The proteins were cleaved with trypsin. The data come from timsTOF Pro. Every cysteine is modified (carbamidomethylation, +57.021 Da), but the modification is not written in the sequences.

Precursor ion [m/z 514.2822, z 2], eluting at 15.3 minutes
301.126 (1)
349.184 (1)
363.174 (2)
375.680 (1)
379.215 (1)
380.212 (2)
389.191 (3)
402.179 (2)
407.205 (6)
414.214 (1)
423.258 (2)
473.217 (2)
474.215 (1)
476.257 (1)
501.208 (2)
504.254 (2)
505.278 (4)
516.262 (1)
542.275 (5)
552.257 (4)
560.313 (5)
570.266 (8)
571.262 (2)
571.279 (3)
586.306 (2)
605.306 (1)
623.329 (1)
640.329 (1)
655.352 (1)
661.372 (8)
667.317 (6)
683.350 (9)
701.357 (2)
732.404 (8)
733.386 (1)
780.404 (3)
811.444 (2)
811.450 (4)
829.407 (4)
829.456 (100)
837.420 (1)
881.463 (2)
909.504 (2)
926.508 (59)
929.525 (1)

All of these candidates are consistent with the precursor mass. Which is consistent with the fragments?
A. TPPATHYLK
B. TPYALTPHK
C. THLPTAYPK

A, TPPATHYLK.

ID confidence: 0.99
Fragment annotation:
y3	423.26
y4	560.31
y5	661.37
y6	732.40
y7	829.46
y8	926.51
b6	605.31
b8	881.46
y7-H2O	811.44
b4-H2O	349.18
b7-H2O^2+	375.68
precursor-H2O^2+	505.28
internal THY	402.18
internal PATH	407.21
internal HYL	414.21
internal ATHY	473.22
internal PPATH	504.25
internal PATHY	570.27
internal PPATHY	667.32
internal PATHYL	683.35